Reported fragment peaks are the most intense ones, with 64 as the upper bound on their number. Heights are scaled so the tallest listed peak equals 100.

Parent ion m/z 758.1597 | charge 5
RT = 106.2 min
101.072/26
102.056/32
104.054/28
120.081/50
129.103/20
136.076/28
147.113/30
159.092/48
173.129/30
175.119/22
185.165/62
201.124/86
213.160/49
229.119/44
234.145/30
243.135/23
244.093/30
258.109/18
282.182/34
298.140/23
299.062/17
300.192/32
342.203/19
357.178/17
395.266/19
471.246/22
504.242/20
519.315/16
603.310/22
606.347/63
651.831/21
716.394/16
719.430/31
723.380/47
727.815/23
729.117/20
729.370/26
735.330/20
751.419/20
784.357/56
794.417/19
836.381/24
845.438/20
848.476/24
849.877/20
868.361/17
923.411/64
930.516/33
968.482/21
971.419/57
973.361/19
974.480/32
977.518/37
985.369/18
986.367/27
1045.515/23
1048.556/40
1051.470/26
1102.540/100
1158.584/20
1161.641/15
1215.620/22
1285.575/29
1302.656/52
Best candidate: AAHDNMDIDKVDELMQDIADQQELAEEISTAISK
Certainty: 90%
Mods: none
Elemental formula: C157H256N42O62S2
Calculated mass: 3785.7612 Da
Error: +0.3 ppm
Backbone bonds with an ion: 14 of 33
Protein: Charged multivesicular body protein 4b (CHMP4B, Q9H444)
Position in protein: 118-151
Taxon: Homo sapiens
Observed mass: 3785.762 Da
Interpreted peaks:
ion	m/z
y4-NH3(2+)	201.124
y6	606.347
b17(2+)	971.419
b14(2+)	784.357
y10	1048.556
y9	977.518
immonium E	102.056
y7	719.430
y2	234.145
y1	147.113
immonium M	104.054
immonium Q	101.072
y8	848.476
b13(2+)	727.815
b15(2+)	849.877
y1-H2O	129.103
internal QDI	357.178
b8	868.361
y5	519.315
y11	1161.641

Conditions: This sample is of Homo sapiens origin. Digested with trypsin. Tandem mass spectra were obtained by HCD.